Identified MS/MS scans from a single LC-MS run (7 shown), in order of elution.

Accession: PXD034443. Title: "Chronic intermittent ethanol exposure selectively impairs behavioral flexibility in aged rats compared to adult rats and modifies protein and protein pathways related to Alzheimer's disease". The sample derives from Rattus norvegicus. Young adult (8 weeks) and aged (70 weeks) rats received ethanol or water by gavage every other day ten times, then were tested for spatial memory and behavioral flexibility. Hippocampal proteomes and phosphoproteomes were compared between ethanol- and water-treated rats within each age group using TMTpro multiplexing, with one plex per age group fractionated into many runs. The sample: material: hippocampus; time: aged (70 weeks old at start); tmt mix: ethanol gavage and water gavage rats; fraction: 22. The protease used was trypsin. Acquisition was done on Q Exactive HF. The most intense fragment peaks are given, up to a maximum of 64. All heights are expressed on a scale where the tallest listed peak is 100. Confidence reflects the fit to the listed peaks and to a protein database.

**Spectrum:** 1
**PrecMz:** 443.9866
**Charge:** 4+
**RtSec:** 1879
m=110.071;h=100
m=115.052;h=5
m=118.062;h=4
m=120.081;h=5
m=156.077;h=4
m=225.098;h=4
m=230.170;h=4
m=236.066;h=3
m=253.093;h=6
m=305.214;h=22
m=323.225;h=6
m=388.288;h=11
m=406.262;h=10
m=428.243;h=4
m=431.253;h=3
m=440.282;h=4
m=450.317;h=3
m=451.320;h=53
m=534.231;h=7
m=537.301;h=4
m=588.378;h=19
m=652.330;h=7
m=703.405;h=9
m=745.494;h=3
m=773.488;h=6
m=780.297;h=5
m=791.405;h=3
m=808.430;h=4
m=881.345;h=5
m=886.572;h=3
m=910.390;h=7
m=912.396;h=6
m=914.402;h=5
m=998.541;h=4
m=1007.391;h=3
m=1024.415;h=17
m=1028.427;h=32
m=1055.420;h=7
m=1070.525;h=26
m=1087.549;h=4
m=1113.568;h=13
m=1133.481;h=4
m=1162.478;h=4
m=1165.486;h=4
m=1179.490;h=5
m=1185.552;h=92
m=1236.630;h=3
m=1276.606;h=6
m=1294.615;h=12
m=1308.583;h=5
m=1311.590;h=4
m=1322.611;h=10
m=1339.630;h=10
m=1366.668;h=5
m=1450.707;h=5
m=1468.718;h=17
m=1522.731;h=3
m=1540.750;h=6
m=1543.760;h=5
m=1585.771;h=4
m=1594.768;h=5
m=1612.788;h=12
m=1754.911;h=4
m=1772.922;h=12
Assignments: 451.320 = y1 | 588.378 = y2 | 703.405 = y3 | 1236.630 = y7 | 406.262 = b1 | 537.301 = b2 | 652.330 = b3 | 808.430 = b4 | 1070.525 = b6 | 1185.552 = b7 | 1322.611 = b8 | 791.405 = b4-NH3 | 1294.615 = a8 | 1772.922 = p | 225.098 = internal DH-CO | 253.093 = internal DH | 534.231 = internal DRFD | 110.071 = immonium H | 120.081 = immonium F | 305.214 = tag ion
Best match: (+304.21)-TMDRFDDHK(+304.21) - 99%
Chemical formula: C64[13C]14H123N17[15N]4O23S
Calculated monoisotopic mass: 1771.9172 Da
Precursor mass error: +0.0 ppm
Cleavages seen: 7 of 8

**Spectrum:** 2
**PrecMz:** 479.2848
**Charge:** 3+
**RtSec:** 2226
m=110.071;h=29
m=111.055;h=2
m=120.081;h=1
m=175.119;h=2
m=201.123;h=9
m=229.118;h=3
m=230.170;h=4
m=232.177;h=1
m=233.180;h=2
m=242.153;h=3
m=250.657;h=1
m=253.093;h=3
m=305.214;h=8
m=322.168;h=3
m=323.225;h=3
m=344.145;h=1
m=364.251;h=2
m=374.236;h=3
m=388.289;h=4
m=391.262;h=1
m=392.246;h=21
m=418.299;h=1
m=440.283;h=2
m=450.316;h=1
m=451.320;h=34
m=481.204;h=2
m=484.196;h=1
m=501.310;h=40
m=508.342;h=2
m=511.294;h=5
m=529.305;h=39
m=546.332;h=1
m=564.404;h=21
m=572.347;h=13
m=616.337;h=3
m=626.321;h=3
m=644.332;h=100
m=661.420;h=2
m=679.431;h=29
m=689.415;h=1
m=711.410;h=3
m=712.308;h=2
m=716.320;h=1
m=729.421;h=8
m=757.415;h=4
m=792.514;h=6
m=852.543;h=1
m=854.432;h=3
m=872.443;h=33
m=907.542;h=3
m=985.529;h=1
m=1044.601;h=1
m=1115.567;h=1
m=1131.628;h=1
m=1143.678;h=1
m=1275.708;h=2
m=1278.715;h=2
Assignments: 451.320 = y1 | 564.404 = y2 | 679.431 = y3 | 792.514 = y4 | 907.542 = y5 | 1044.601 = y6 | 392.246 = b1 | 529.305 = b2 | 644.332 = b3 | 757.415 = b4 | 872.443 = b5 | 985.529 = b6 | 661.420 = y3-H2O | 511.294 = b2-H2O | 626.321 = b3-H2O | 854.432 = b5-H2O | 364.251 = a1 | 501.310 = a2 | 616.337 = a3 | 729.421 = a4 | 201.123 = internal DI-CO | 229.118 = internal DI | 253.093 = internal HD | 344.145 = internal DID | 481.204 = internal HDID | 110.071 = immonium H | 305.214 = tag ion
Best match: (+304.21)-SHDIDLK(+304.21) - 99%
Chemical formula: C51[13C]14H108N12[15N]4O19
Calculated monoisotopic mass: 1434.8328 Da
Precursor mass error: -0.1 ppm
Cleavages seen: 6 of 6

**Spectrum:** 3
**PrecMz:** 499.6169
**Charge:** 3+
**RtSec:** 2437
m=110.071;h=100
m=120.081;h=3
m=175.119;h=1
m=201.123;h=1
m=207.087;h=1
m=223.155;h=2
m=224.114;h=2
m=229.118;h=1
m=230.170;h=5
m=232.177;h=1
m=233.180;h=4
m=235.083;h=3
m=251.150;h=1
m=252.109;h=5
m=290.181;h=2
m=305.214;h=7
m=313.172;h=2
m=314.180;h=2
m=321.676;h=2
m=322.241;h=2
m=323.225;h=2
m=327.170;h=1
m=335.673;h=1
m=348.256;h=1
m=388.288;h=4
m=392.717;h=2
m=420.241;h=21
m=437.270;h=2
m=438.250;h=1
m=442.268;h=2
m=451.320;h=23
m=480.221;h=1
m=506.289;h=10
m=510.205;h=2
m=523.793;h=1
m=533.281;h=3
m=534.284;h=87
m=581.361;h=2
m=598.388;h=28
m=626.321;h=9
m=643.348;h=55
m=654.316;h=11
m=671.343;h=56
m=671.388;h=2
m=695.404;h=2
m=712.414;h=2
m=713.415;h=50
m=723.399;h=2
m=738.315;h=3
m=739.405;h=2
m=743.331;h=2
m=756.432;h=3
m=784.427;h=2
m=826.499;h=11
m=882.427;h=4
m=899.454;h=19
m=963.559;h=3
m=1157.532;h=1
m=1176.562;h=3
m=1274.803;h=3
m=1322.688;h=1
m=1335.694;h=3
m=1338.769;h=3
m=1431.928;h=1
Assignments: 451.320 = y1 | 598.388 = y2 | 713.415 = y3 | 826.499 = y4 | 963.559 = y5 | 420.241 = b1 | 534.284 = b2 | 671.343 = b3 | 784.427 = b4 | 392.717 = b4++ | 899.454 = b5 | 581.361 = y2-NH3 | 695.404 = y3-H2O | 654.316 = b3-NH3 | 327.170 = b3-H2O++ | 882.427 = b5-NH3 | 506.289 = a2 | 643.348 = a3 | 756.432 = a4 | 201.123 = internal ID-CO | 223.155 = internal HI-CO | 224.114 = internal NH-CO | 229.118 = internal ID | 251.150 = internal HI | 252.109 = internal NH | 480.221 = internal NHID | 110.071 = immonium H | 120.081 = immonium F | 305.214 = tag ion
Best match: (+304.21)-DNHIDFK(+304.21) - 99%
Chemical formula: C55[13C]14H107N13[15N]4O19
Calculated monoisotopic mass: 1495.8280 Da
Precursor mass error: +0.6 ppm
Cleavages seen: 6 of 6

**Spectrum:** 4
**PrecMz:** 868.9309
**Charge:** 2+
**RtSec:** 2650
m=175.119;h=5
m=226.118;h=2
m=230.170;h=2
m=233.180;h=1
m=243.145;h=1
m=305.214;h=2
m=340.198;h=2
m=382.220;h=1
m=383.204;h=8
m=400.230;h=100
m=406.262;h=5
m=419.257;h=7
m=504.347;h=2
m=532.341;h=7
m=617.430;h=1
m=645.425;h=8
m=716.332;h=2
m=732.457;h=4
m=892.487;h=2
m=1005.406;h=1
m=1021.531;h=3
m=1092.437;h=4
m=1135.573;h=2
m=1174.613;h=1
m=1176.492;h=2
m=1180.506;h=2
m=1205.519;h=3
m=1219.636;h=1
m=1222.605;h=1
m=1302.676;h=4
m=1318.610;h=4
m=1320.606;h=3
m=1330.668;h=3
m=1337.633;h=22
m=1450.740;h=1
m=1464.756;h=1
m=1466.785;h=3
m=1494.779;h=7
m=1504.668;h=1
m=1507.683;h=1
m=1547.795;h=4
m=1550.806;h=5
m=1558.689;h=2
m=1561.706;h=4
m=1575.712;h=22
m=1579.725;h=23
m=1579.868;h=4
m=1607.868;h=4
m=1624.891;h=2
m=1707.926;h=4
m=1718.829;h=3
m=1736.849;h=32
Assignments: 175.119 = y1 | 400.230 = y4 | 716.332 = y7 | 1005.406 = y9 | 1092.437 = y10 | 1205.519 = y11 | 1318.610 = y12 | 419.257 = b1 | 532.341 = b2 | 645.425 = b3 | 732.457 = b4 | 892.487 = b5 | 1021.531 = b6 | 1135.573 = b7 | 1222.605 = b8 | 1337.633 = b9 | 382.220 = y4-H2O | 383.204 = y4-NH3 | 1320.606 = b9-NH3 | 504.347 = a2 | 617.430 = a3 | 1736.849 = p | 226.118 = internal PGA | 305.214 = tag ion
Best match: (+304.21)-NLLSC(+57.02)ENSDPGAR - 99%
Chemical formula: C64[13C]7H118N20[15N]2O26S
Calculated monoisotopic mass: 1735.8484 Da
Precursor mass error: -0.7 ppm
Cleavages seen: 10 of 12

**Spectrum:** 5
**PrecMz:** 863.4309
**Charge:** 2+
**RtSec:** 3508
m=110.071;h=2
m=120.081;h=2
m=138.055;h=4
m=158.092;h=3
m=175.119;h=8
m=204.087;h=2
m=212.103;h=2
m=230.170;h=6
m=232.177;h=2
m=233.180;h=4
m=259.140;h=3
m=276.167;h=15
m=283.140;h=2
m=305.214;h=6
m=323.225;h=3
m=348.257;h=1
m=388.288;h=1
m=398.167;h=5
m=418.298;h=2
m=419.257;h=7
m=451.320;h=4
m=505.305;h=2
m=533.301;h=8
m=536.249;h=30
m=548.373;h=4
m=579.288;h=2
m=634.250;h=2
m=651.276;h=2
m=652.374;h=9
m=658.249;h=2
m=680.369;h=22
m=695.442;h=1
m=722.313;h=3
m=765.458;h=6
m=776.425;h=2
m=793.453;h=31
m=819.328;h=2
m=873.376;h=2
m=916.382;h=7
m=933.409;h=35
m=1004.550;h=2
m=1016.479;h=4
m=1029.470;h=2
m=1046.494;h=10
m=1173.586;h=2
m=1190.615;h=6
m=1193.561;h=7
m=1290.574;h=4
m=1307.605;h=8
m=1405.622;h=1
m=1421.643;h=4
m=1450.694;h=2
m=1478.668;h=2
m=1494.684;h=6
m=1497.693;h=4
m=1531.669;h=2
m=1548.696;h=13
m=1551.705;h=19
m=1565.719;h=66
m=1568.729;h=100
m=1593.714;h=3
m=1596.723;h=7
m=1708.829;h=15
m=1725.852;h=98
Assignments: 175.119 = y1 | 276.167 = y2 | 536.249 = y4 | 651.276 = y5 | 722.313 = y6 | 933.409 = y8 | 1046.494 = y9 | 1193.561 = y10 | 1307.605 = y11 | 419.257 = b1 | 533.301 = b2 | 680.369 = b3 | 793.453 = b4 | 1004.550 = b6 | 1190.615 = b8 | 1450.694 = b10 | 158.092 = y1-NH3 | 259.140 = y2-NH3 | 634.250 = y5-NH3 | 819.328 = y7-NH3 | 916.382 = y8-NH3 | 1029.470 = y9-NH3 | 1290.574 = y11-NH3 | 776.425 = b4-NH3 | 1173.586 = b8-NH3 | 505.305 = a2 | 652.374 = a3 | 765.458 = a4 | 1725.852 = p | 283.140 = internal PNA | 398.167 = internal PNAD | 658.249 = internal PNADME | 120.081 = immonium F | 305.214 = tag ion
Best match: (+304.21)-NNFLPNADMETR - 99%
Chemical formula: C67[13C]7H117N19[15N]2O24S
Calculated monoisotopic mass: 1724.8477 Da
Precursor mass error: -0.2 ppm
Cleavages seen: 9 of 11

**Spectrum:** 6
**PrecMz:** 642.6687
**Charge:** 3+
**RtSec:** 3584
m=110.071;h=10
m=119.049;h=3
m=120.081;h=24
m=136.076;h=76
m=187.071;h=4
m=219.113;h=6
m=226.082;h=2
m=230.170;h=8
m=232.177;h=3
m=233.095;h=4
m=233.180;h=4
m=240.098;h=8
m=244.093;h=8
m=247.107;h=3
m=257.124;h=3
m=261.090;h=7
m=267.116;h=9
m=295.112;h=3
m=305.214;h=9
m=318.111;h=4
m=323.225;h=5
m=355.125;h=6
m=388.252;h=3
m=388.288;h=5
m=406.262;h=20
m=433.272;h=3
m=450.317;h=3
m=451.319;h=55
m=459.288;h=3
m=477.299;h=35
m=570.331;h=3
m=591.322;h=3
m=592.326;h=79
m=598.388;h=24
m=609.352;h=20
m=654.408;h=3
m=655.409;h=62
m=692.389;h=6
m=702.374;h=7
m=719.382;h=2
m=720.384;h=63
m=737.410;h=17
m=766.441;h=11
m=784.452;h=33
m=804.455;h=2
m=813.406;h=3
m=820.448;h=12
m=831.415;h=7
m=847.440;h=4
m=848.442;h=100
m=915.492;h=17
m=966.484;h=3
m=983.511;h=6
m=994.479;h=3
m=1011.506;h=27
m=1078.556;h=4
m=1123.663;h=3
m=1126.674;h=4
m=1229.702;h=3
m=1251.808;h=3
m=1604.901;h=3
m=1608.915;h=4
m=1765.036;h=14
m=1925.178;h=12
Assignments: 451.319 = y1 | 598.388 = y2 | 655.409 = y3 | 784.452 = y4 | 915.492 = y5 | 1078.556 = y6 | 406.262 = b1 | 477.299 = b2 | 592.326 = b3 | 720.384 = b4 | 848.442 = b5 | 1011.506 = b6 | 766.441 = y4-H2O | 459.288 = b2-H2O | 702.374 = b4-H2O | 831.415 = b5-NH3 | 994.479 = b6-NH3 | 692.389 = a4 | 820.448 = a5 | 983.511 = a6 | 187.071 = internal AD | 233.095 = internal ME-CO | 244.093 = internal DQ | 257.124 = internal QQ | 261.090 = internal ME | 267.116 = internal YM-CO | 295.112 = internal YM | 318.111 = internal MEG | 120.081 = immonium F | 136.076 = immonium Y | 305.214 = tag ion
Best match: (+304.21)-TADQQYMEGFK(+304.21) - 99%
Chemical formula: C73[13C]14H134N16[15N]4O26S
Calculated monoisotopic mass: 1924.9850 Da
Precursor mass error: -0.4 ppm
Cleavages seen: 10 of 10

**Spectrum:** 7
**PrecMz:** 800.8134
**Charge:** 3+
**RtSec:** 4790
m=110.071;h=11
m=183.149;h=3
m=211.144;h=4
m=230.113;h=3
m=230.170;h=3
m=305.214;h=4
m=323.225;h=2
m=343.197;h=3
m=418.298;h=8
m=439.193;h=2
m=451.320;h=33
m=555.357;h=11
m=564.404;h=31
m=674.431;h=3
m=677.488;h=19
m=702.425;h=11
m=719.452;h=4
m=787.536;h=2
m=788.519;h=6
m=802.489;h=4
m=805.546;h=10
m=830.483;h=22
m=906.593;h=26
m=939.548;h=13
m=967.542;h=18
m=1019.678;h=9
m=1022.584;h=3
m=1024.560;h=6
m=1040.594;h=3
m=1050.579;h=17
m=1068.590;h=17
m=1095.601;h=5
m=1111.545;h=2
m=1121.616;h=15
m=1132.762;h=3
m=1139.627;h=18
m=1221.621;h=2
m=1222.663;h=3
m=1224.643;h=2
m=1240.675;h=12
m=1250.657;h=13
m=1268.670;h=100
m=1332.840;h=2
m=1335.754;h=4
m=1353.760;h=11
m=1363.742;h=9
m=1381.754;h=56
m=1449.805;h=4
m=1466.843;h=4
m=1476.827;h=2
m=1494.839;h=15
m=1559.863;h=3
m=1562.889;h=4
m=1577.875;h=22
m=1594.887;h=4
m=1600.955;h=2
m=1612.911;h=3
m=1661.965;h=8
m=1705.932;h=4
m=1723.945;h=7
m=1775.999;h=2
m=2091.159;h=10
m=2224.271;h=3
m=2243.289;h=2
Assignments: 451.320 = y1 | 564.404 = y2 | 677.488 = y3 | 805.546 = y4 | 906.593 = y5 | 1019.678 = y6 | 1132.762 = y7 | 1332.840 = y9 | 418.298 = b1 | 555.357 = b2 | 702.425 = b3 | 830.483 = b4 | 967.542 = b5 | 1068.590 = b6 | 1139.627 = b7 | 1268.670 = b8 | 1381.754 = b9 | 1494.839 = b10 | 1723.945 = b12 | 787.536 = y4-H2O | 788.519 = y4-NH3 | 1050.579 = b6-H2O | 1121.616 = b7-H2O | 1250.657 = b8-H2O | 1363.742 = b9-H2O | 1476.827 = b10-H2O | 1577.875 = b11-H2O | 1705.932 = b12-H2O | 674.431 = a3 | 802.489 = a4 | 939.548 = a5 | 1040.594 = a6 | 1240.675 = a8 | 1353.760 = a9 | 1466.843 = a10 | 230.113 = internal TQ | 343.197 = internal ITQ | 439.193 = internal HTAE | 110.071 = immonium H | 305.214 = tag ion
Best match: (+304.21)-IHFQHTAELITQLIK(+304.21) - 99%
Chemical formula: C99[13C]14H184N24[15N]4O28
Calculated monoisotopic mass: 2399.4186 Da
Precursor mass error: -0.1 ppm
Cleavages seen: 14 of 14